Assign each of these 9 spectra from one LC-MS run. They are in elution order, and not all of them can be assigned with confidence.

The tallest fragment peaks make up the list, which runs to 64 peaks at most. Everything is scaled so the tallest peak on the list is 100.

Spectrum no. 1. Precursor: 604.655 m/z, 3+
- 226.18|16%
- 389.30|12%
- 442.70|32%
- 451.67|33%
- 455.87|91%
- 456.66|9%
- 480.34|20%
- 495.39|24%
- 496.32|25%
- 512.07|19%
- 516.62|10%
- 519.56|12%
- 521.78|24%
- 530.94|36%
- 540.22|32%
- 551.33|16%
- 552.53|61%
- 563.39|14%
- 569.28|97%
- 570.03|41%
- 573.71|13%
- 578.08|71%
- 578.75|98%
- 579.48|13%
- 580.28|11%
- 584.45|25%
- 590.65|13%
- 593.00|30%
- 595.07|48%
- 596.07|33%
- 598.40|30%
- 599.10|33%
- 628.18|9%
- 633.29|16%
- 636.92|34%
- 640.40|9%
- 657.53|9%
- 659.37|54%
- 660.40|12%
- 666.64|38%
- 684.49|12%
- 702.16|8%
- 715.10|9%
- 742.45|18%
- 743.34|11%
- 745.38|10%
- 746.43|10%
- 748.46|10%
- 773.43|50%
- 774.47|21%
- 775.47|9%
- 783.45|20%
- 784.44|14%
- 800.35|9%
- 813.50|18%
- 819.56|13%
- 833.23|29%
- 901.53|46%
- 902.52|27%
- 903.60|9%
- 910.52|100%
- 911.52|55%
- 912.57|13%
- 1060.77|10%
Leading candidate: RPELYNKPAFDAYVK at M+1 (prob. 0.99)
PTMs: none; Observed mass: 1810.943 Da (M+1 peak)
Peak identities:
* 226.18 = a2
* 451.67 = b7^2+
* 455.87 = y8^2+
* 480.34 = y4
* 496.32 = b4
* 552.53 = y14^3+
* 598.40 = precursor-H2O^3+
* 657.53 = b11-H2O^2+
* 659.37 = b5
* 660.40 = b5 13C
* 666.64 = b11^2+
* 702.16 = b12^2+
* 715.10 = y12^2+
* 742.45 = y6
* 743.34 = y6 13C
* 773.43 = b6
* 774.47 = b6 13C
* 783.45 = b13^2+
* 813.50 = y7
* 833.23 = b14^2+
* 901.53 = b7
* 902.52 = b7 13C
* 910.52 = y8
* 911.52 = y8 13C

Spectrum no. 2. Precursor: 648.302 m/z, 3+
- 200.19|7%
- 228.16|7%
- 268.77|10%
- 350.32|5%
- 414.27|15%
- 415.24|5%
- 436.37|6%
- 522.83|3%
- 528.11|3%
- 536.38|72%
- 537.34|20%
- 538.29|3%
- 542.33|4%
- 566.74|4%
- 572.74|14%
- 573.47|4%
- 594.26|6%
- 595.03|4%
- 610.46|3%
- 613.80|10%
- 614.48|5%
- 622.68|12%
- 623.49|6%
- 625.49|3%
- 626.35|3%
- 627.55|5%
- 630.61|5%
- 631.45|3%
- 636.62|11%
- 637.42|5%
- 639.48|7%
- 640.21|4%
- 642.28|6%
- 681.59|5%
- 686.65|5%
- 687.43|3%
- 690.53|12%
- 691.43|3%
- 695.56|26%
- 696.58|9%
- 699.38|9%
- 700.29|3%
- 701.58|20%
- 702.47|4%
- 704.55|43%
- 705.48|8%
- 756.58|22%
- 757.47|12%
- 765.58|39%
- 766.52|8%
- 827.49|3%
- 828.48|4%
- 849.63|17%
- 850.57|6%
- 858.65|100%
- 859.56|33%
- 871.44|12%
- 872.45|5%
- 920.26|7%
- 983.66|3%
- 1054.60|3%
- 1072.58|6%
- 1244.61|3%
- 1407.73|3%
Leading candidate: NLWQTGKDEN[Deamidated]GYPTYR (prob. 0.98)
PTMs: deamidation on N10; Observed mass: 1941.884 Da
Peak identities:
* 200.19 = a2
* 228.16 = b2
* 268.77 = y4^2+
* 350.32 = y5^2+
* 414.27 = b3
* 415.24 = b3 13C
* 436.37 = y7^2+
* 536.38 = y4
* 537.34 = y4 13C
* 542.33 = b4
* 572.74 = y14^3+
* 594.26 = b10^2+
* 622.68 = b11^2+ or y10^2+
* 626.35 = b5-NH3
* 695.56 = b12-H2O^2+
* 699.38 = y5
* 701.58 = y12^2+
* 704.55 = b12^2+
* 756.58 = y13-H2O^2+ or y6
* 765.58 = y13^2+
* 828.48 = b7
* 849.63 = y14-H2O^2+
* 858.65 = y14^2+
* 871.44 = y7
* 872.45 = y7 13C
* 1054.60 = b9-H2O
* 1072.58 = b9
* 1244.61 = b11
* 1407.73 = b12

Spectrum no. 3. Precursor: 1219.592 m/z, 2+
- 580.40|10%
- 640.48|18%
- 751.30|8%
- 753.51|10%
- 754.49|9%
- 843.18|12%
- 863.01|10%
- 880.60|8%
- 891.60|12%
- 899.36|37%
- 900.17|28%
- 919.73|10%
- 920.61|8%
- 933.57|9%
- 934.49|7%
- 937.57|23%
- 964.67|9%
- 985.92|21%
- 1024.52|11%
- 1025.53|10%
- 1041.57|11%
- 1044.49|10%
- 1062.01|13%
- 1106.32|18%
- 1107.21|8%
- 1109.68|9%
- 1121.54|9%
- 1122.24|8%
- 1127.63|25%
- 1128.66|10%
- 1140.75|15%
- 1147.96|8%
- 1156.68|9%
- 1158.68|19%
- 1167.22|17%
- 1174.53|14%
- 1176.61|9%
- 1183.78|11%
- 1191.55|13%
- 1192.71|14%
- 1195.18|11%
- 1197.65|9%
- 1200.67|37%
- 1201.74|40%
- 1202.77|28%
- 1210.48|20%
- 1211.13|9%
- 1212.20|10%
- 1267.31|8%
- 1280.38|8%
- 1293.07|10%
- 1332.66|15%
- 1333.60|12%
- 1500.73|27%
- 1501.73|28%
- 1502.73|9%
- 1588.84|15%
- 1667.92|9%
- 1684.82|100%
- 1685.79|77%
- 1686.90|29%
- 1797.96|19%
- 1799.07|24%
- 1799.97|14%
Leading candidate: IILQGDLPSPANPPSGC[Carbamidomethyl]C[Carbamidomethyl]FHTR at M+1 (prob. 0.90)
PTMs: carbamidomethylation on C17 and carbamidomethylation on C18; Source protein: ABC transporter ATP-binding protein (B2M23_13695, A0A1H0VS15); Taxon: Eubacterium limosum; Observed mass: 2437.169 Da (M+1 peak)
Peak identities:
* 640.48 = b6
* 753.51 = b7
* 843.18 = y15^2+
* 899.36 = y16^2+
* 937.57 = b9
* 1024.52 = y8
* 1106.32 = y20^2+
* 1121.54 = y9
* 1200.67 = y10-H2O
* 1201.74 = b12-H2O
* 1332.66 = y11
* 1333.60 = y11 13C
* 1500.73 = y13
* 1501.73 = y13 13C
* 1684.82 = y15
* 1685.79 = y15 13C
* 1797.96 = y16
* 1799.07 = y16 13C

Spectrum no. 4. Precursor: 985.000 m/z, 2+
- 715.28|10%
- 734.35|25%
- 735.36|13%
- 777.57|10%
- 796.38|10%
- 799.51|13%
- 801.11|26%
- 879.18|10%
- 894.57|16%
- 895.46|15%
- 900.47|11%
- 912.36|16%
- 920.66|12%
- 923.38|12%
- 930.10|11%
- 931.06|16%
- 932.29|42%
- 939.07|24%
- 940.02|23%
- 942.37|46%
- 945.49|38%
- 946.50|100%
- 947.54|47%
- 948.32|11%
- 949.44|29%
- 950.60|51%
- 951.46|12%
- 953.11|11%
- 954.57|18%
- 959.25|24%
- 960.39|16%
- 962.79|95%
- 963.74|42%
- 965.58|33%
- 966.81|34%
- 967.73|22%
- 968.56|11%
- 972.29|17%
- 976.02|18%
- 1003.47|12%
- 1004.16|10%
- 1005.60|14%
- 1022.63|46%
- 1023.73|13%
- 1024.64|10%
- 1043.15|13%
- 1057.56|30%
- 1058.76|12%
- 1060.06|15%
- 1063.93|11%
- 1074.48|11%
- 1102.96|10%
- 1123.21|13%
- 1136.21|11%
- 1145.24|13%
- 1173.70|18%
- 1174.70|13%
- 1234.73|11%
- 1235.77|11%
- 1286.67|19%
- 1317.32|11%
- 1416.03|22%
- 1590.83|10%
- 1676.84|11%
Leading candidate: KYNFEIVQPDSGVLAC[Carbamidomethyl]K at M+1 (prob. 0.99)
PTMs: carbamidomethylation on C16; Source protein: Coenzyme A biosynthesis bifunctional protein CoaBC (coaBC, A0AAC9QX68); Taxon: Eubacterium limosum; Observed mass: 1967.985 Da (M+1 peak)
Peak identities:
* 734.35 = y7
* 735.36 = y7 13C
* 777.57 = b6-H2O
* 894.57 = b7
* 920.66 = y16^2+
* 946.50 = y9
* 947.54 = y9 13C
* 1005.60 = b8-NH3
* 1022.63 = b8
* 1023.73 = b8 13C
* 1074.48 = y10
* 1173.70 = y11
* 1174.70 = y11 13C
* 1234.73 = b10
* 1286.67 = y12
* 1590.83 = b14
* 1676.84 = y15

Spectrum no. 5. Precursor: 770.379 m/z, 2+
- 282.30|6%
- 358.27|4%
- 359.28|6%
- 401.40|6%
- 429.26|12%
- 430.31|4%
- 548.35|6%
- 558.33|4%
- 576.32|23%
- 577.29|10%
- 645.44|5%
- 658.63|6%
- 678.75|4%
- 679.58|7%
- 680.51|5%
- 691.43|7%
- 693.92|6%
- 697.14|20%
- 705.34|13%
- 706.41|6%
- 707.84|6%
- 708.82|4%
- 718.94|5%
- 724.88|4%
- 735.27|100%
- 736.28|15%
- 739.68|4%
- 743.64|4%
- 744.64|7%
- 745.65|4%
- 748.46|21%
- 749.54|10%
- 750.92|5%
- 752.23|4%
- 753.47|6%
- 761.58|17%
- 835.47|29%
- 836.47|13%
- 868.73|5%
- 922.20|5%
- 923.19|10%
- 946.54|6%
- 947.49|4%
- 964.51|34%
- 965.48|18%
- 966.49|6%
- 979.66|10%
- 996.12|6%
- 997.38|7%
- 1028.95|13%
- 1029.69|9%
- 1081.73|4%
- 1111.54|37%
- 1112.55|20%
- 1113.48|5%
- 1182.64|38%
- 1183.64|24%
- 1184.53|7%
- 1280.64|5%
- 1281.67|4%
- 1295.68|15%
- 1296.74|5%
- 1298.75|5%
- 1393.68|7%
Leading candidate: FPIAFESGN[Deamidated]GC[Carbamidomethyl]VLK (prob. 0.55)
Observed mass: 1538.743 Da
Peak identities:
* 358.27 = b3
* 359.28 = y3
* 401.40 = a4
* 429.26 = b4
* 430.31 = b4 13C
* 548.35 = a5
* 576.32 = y5 or b5
* 691.43 = y6
* 697.14 = y13^2+
* 705.34 = b6
* 706.41 = b6 13C
* 748.46 = y7
* 749.54 = y7 13C
* 761.58 = precursor-H2O^2+
* 835.47 = y8
* 836.47 = y8 13C
* 964.51 = y9
* 965.48 = y9 13C
* 1111.54 = y10
* 1112.55 = y10 13C
* 1182.64 = y11
* 1183.64 = y11 13C
* 1280.64 = b12
* 1281.67 = b12 13C
* 1295.68 = y12
* 1296.74 = y12 13C
* 1393.68 = b13

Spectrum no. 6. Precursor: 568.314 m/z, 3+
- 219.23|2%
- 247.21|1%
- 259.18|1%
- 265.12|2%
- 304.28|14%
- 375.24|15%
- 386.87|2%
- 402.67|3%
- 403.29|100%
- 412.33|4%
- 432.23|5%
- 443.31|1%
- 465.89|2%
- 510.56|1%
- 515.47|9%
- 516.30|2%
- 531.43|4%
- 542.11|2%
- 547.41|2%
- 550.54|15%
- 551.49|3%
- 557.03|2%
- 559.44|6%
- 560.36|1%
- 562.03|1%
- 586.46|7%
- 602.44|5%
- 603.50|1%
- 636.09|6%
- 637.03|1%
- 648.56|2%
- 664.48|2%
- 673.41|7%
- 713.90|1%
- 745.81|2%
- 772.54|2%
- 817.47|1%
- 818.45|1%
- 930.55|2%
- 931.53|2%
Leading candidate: IVAFQ[Deamidated]EEIVAAVGVEK (prob. 0.80) / IVAFQEEIVAAVGVEK at M+1 (prob. 0.15)
Source protein: Polyribonucleotide nucleotidyltransferase (pnp, A0AAC9QWQ6); Taxon: Eubacterium limosum; Observed mass: 1701.920 Da
Peak identities under the best match:
* 375.24 = y3
* 403.29 = a4
* 432.23 = y4
* 515.47 = b9^2+
* 531.43 = y5
* 602.44 = y6
* 603.50 = y6 13C
* 673.41 = y7
* 772.54 = y8

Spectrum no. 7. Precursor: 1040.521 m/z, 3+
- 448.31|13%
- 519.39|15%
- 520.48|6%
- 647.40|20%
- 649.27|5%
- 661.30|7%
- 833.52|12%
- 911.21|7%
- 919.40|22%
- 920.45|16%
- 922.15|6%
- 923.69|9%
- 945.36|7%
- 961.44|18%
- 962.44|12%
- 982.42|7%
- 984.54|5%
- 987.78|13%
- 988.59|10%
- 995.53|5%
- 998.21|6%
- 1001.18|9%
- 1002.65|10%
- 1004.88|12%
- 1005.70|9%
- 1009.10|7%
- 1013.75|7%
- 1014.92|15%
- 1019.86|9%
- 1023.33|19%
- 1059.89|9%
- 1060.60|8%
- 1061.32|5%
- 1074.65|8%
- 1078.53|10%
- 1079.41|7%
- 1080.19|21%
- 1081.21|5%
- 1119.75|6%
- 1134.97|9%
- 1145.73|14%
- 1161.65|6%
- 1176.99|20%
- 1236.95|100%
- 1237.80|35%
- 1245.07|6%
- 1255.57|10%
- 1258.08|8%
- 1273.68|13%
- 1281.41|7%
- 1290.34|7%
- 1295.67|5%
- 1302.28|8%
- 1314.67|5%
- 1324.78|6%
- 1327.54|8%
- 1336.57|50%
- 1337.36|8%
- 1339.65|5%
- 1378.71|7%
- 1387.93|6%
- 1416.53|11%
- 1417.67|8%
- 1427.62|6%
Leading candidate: MLVTADGNSIGTIGGGSSELLAIQDAQAC[Carbamidomethyl]IR at M+1 (prob. 0.90)
PTMs: carbamidomethylation on C29; Observed mass: 3118.541 Da (M+1 peak)
Peak identities:
* 448.31 = y3
* 519.39 = y4
* 520.48 = y4 13C
* 647.40 = y5
* 833.52 = y7
* 922.15 = b20-H2O^2+
* 923.69 = y18^2+
* 961.44 = y8
* 962.44 = y8 13C
* 984.54 = b10-H2O
* 987.78 = b21^2+
* 1002.65 = b10
* 1023.33 = b22^2+
* 1074.65 = y9
* 1134.97 = b24-H2O^2+
* 1145.73 = y10
* 1236.95 = b26^2+
* 1273.68 = b13
* 1302.28 = y26^2+
* 1336.57 = b28^2+
* 1387.93 = b15
* 1416.53 = b29^2+

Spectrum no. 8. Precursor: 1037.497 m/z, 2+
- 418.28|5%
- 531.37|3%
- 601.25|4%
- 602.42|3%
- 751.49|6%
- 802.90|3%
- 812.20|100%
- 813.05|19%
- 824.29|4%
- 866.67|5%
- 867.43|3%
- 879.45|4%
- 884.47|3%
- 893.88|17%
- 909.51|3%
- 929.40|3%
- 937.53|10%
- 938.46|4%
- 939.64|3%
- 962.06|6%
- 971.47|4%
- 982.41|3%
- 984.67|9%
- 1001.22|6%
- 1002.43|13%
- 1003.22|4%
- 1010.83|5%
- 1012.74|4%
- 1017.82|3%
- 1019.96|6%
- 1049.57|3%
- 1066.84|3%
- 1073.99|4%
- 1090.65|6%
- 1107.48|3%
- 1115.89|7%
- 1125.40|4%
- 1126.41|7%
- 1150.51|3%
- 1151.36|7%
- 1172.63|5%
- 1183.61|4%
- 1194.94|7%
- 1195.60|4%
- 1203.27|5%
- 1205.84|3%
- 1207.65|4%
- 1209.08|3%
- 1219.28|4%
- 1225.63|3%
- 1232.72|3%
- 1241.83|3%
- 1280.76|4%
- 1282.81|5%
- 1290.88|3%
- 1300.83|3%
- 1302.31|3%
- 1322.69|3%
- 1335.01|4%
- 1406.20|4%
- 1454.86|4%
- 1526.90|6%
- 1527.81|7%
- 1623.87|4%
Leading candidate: WTYPPFSGTVADGYIWGR at M+1 (prob. 0.75)
Observed mass: 2072.979 Da (M+1 peak)
Peak identities:
* 418.28 = y3
* 531.37 = y4
* 751.49 = y6
* 812.20 = y15^2+
* 879.45 = b7
* 893.88 = y16^2+
* 937.53 = y8
* 938.46 = y8 13C
* 1207.65 = b11
* 1322.69 = b12

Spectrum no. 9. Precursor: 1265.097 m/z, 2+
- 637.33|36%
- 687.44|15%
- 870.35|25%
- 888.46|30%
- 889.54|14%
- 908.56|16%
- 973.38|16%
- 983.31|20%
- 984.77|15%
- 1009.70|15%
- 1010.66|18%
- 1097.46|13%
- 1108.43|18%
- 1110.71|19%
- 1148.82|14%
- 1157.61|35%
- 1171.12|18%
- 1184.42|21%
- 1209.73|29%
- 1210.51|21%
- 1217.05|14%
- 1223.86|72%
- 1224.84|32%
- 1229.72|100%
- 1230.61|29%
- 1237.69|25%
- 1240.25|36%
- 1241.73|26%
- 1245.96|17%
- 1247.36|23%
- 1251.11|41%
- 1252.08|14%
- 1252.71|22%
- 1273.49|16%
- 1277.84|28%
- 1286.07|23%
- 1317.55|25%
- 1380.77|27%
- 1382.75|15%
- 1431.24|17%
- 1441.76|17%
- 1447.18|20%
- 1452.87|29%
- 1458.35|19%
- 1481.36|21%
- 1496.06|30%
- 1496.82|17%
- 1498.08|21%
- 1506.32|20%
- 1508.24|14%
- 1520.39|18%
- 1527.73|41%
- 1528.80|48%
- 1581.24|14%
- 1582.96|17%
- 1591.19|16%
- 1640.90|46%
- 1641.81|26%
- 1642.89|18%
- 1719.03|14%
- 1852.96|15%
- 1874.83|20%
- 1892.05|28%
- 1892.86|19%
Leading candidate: TLC[Carbamidomethyl]EGDLVLFQNETSAIAEMMR at M+1 (prob. 0.99)
PTMs: carbamidomethylation on C3; Source protein: Ribokinase (rbsK, A0ABT5URT5); Taxon: Eubacterium limosum; Observed mass: 2528.179 Da (M+1 peak)
Peak identities:
* 637.33 = y5
* 888.46 = b8
* 889.54 = b8 13C
* 908.56 = y8
* 984.77 = y17^2+
* 1009.70 = y9
* 1148.82 = y20-H2O^2+ or b10
* 1157.61 = y20^2+
* 1252.71 = y11
* 1380.77 = y12
* 1527.73 = y13
* 1528.80 = y13 13C
* 1640.90 = y14
* 1641.81 = y14 13C
* 1852.96 = y16
* 1892.05 = b17
* 1892.86 = b17 13C

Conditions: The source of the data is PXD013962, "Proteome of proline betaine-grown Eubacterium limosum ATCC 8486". Material from Eubacterium limosum was analysed. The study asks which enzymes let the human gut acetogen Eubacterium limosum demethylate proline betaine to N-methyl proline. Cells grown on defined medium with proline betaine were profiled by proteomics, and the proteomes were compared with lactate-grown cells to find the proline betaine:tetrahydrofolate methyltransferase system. Cleaved with trypsin. Note that the instrument was Orbitrap Fusion. The fragment scans are low resolution (about ±0.5 m/z).